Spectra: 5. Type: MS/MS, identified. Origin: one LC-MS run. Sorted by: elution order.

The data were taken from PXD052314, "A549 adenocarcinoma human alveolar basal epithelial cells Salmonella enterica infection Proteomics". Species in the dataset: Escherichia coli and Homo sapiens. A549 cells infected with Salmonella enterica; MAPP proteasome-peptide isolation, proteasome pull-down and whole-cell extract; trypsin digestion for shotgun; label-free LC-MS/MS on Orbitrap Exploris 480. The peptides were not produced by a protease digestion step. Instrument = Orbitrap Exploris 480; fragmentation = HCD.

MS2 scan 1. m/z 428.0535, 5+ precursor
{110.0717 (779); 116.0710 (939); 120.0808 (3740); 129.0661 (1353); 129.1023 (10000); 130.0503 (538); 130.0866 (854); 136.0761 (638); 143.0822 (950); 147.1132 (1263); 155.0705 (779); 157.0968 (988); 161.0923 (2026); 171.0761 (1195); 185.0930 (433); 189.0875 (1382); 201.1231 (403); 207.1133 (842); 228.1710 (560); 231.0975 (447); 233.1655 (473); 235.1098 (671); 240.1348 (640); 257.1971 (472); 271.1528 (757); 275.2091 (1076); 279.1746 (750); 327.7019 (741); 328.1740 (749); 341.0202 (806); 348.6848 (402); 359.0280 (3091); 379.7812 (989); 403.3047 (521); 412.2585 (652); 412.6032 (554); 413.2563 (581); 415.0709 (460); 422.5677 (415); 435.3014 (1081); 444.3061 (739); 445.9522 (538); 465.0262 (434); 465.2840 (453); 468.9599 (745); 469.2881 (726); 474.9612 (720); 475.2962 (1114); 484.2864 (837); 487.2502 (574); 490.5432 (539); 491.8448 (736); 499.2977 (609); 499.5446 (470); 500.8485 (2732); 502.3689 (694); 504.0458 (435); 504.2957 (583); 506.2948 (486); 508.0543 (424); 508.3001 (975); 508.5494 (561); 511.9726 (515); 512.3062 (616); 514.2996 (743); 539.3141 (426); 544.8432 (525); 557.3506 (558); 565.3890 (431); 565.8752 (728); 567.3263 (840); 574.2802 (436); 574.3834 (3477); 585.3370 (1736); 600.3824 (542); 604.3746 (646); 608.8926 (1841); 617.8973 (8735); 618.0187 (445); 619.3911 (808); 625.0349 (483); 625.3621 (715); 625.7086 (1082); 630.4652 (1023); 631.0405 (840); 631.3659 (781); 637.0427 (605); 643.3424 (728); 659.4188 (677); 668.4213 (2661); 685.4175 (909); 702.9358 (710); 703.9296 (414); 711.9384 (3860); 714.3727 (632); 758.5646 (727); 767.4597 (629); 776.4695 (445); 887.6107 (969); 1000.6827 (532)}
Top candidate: AGVKQTESTSFLEKKVKKK [almost certain]
Modifications: none; Precursor error: -0.1 ppm; Share of listed intensity explained: 66%; Source protein: Proteasome subunit alpha type-6 (PSMA6, P60900); Location: 168-186; Neutral mass: 2135.231 Da
Ion assignments: y1 = 147.11, y2 = 275.21, y3 = 403.30, y4 = 502.37, y5 = 630.47, y6 = 758.56, y6^2 = 379.78, y7 = 887.61, y7^2 = 444.31, y8 = 1000.68, y8^2 = 500.85, y9^2 = 574.38, y10^2 = 617.90, y11^2 = 668.42, y11^3 = 445.95, y12^2 = 711.94, y12^3 = 474.96, y13^2 = 776.47, y16^3 = 637.04, b2 = 129.07, b5 = 484.29, b6 = 585.34, b7 = 714.37, y1-H2O = 129.10, y1-NH3 = 130.09, y2-H2O = 257.20, y7-H2O^2 = 435.30, y8-H2O^2 = 491.84, y9-NH3^2 = 565.88, y10-H2O^2 = 608.89, y11-H2O^2 = 659.42, y12-H2O^2 = 702.94, y13-H2O^2 = 767.46, b6-H2O = 567.33, b7-H2O^2 = 348.68, int GV = 157.10, int ST-CO = 161.09, int ST-H2O = 171.08, int ST = 189.09, int SF-CO = 207.11, int VK = 228.17, int TE = 231.10, int SF = 235.11, int KQTE = 487.25, imm. F = 120.08, y12^3 iso1 = 475.30

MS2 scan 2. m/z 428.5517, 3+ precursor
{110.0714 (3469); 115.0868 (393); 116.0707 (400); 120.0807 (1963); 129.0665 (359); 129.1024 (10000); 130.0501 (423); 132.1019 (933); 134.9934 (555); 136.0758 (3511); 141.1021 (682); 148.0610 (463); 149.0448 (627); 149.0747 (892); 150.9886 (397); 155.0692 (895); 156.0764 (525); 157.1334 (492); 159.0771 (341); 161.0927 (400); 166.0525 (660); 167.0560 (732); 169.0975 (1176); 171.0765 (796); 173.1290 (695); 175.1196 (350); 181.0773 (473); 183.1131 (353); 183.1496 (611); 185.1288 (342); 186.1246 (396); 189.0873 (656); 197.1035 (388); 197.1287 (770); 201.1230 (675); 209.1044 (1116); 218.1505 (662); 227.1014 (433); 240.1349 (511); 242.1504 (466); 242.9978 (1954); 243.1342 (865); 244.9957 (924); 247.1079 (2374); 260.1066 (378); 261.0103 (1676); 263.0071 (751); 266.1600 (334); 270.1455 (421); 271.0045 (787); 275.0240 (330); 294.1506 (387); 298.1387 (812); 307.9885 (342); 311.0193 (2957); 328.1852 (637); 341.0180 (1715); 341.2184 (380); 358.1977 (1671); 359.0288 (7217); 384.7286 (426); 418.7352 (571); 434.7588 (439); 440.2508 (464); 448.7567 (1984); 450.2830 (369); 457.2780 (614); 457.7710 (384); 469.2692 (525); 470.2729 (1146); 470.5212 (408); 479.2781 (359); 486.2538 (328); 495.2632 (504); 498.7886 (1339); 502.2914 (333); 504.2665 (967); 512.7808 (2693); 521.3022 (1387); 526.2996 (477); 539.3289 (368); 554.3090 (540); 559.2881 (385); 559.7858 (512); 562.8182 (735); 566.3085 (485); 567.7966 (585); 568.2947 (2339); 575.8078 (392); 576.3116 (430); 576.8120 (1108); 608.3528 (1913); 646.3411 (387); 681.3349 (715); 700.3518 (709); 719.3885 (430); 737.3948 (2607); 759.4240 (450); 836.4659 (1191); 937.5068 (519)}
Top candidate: MQSTVESAKRF [almost certain]
Modifications: none; Precursor error: -0.5 ppm; Share of listed intensity explained: 17%; Source protein: C-1-tetrahydrofolate synthase, cytoplasmic (MTHFD1, P11586); Location: 284-294; Neutral mass: 1282.633 Da
Ion assignments: y3 = 450.28, y5 = 608.35, y6 = 737.39, y7 = 836.47, y7^2 = 418.74, y8 = 937.51, y9^2 = 512.78, b2 = 260.11, b10^2 = 559.79, y6-H2O = 719.39, y9-NH3^2 = 504.27, y10-H2O^2 = 567.80, y10-NH3^2 = 568.29, imm. F = 120.08

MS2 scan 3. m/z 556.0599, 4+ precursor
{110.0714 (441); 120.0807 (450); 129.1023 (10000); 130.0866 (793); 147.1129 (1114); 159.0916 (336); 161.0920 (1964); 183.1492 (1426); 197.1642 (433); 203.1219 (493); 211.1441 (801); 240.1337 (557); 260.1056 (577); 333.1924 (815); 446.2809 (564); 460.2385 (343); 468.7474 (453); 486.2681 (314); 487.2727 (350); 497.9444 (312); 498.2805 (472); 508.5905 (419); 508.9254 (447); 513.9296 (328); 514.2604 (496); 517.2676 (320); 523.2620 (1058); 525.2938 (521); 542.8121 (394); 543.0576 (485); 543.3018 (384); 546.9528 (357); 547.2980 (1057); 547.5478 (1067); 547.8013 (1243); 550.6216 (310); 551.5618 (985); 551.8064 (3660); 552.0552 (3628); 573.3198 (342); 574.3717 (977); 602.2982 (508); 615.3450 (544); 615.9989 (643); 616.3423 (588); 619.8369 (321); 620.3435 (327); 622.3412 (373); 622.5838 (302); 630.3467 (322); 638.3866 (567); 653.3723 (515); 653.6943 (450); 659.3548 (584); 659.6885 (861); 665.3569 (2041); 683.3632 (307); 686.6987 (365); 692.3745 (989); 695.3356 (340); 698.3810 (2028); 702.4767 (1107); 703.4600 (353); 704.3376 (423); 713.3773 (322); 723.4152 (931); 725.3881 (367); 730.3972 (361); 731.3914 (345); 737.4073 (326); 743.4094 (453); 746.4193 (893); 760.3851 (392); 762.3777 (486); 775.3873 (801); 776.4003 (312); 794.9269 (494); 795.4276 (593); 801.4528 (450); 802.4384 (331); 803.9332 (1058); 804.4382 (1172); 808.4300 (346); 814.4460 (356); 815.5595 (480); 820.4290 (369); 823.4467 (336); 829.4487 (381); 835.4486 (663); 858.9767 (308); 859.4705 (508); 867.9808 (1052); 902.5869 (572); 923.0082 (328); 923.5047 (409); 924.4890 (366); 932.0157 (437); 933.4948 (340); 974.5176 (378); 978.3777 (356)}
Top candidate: KVMQKDSEKNMSIKKLWK [almost certain]
Modifications: none; Precursor error: -0.8 ppm; Share of listed intensity explained: 56%; Source protein: 26S proteasome regulatory subunit 8 (PSMC5, P62195); Location: 389-406; Neutral mass: 2220.210 Da
Ion assignments: y1 = 147.11, y2 = 333.19, y3 = 446.28, y4 = 574.37, y5 = 702.48, y6 = 815.56, y7 = 902.59, y10^2 = 638.39, y12^2 = 746.42, y12^3 = 497.94, y13^2 = 803.93, y14^2 = 867.98, y15^2 = 932.02, y16^3 = 665.36, y17^3 = 698.38, b4 = 487.27, b6 = 730.40, b13^2 = 760.39, b16^3 = 630.35, b17^3 = 692.37, y1-H2O = 129.10, y1-NH3 = 130.09, y12-H2O^2 = 737.41, y13-H2O^2 = 794.93, y13-NH3^2 = 795.43, y14-H2O^2 = 858.98, y14-NH3^2 = 859.47, y15-H2O^2 = 923.01, y15-NH3^2 = 923.50, b2-NH3 = 211.14, b6-NH3 = 713.38, b12-NH3^2 = 695.34, p-H2O^4 = 551.56, p-NH3^4 = 551.81, imm. W = 159.09, y12^3 iso1 = 498.28, p-NH3^4 iso1 = 552.06, y13^2 iso1 = 804.44

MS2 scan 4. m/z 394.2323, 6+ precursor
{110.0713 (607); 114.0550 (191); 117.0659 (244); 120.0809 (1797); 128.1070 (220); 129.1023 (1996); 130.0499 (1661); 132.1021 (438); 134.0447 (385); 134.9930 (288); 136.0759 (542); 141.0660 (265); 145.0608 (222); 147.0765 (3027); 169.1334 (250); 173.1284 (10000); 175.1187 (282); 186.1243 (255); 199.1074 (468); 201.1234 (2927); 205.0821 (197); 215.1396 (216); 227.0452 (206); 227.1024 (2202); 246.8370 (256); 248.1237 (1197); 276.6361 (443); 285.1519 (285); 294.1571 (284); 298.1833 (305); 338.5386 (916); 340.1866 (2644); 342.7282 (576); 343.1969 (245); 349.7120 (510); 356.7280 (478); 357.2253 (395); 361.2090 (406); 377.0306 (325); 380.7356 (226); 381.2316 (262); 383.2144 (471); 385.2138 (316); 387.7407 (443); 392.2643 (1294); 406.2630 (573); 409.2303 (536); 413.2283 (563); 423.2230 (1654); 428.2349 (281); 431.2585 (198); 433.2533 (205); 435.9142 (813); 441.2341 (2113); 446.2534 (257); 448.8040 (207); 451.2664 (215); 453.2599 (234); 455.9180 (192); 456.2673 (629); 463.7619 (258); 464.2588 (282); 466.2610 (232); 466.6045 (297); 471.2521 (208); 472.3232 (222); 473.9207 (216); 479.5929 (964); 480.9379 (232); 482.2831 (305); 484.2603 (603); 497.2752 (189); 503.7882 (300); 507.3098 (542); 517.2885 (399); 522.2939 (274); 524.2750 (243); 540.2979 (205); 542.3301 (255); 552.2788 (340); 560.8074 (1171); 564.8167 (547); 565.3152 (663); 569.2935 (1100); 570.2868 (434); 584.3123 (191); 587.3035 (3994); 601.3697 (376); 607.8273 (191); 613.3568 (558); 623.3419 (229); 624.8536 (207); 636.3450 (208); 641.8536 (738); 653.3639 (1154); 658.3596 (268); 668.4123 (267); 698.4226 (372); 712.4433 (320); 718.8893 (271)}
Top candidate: SLRGKAVVLMGKNTMMRKAIR [almost certain]
Modifications: none; Precursor error: +0.5 ppm; Share of listed intensity explained: 31%; Source protein: Large ribosomal subunit protein uL10 (RPLP0, P05388); Location: 46-66; Neutral mass: 2359.350 Da
Ion assignments: y1 = 175.12, y6^2 = 387.74, y7^2 = 453.26, y8^2 = 503.79, y9^2 = 560.81, y10^2 = 624.85, y11^2 = 653.36, y11^3 = 435.91, y12^2 = 718.89, y12^3 = 479.59, y13^3 = 517.29, b2 = 201.12, b3 = 357.23, b5 = 542.33, b7 = 712.44, b7^2 = 356.73, b8^2 = 406.26, b6-H2O^2 = 298.18, a2 = 173.13

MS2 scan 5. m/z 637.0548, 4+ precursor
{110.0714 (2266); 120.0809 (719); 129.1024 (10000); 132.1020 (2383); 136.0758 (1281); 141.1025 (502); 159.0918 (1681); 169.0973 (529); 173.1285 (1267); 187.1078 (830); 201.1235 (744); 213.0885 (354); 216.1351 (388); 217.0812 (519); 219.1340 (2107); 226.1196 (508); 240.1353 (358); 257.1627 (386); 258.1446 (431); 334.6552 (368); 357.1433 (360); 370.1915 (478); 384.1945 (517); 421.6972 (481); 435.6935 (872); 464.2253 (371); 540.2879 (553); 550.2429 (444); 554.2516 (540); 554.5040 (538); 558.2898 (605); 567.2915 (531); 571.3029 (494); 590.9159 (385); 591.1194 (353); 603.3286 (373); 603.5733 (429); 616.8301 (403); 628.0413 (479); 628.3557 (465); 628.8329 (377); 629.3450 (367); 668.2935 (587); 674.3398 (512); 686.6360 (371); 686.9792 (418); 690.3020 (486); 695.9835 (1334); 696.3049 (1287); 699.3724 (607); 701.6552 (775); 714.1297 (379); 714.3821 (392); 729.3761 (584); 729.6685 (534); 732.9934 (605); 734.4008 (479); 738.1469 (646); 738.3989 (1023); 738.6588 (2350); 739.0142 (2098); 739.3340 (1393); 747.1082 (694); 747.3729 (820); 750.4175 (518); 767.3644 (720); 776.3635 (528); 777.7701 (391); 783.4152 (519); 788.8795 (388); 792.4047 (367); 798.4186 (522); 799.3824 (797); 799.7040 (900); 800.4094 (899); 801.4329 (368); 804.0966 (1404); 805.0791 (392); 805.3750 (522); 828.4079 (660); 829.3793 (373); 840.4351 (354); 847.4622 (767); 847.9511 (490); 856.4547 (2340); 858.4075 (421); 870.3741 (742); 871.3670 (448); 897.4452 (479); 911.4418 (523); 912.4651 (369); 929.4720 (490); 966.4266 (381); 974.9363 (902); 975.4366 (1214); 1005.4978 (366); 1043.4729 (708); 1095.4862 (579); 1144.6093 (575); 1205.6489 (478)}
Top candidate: KADKDYHFKVDNDENEHQLSL [almost certain]
Modifications: none; Precursor error: +0.8 ppm; Share of listed intensity explained: 28%; Source protein: Nucleophosmin (NPM1, P06748); Location: 24-44; Neutral mass: 2544.190 Da
Ion assignments: y1 = 132.10, y2 = 219.13, y7 = 840.44, y17^3 = 701.66, b5 = 558.29, b7 = 858.41, b8 = 1005.50, b9^2 = 567.29, b10^2 = 616.83, b11^2 = 674.34, b13^2 = 788.88, b16^2 = 974.94, b17^2 = 1043.47, b17^3 = 695.98, b18^3 = 738.66, b19^3 = 776.36, b20^3 = 805.38, y2-H2O = 201.12, b5-H2O = 540.29, b16-NH3^2 = 966.43, imm. H = 110.07, imm. F = 120.08, imm. Y = 136.08, b16^2 iso1 = 975.44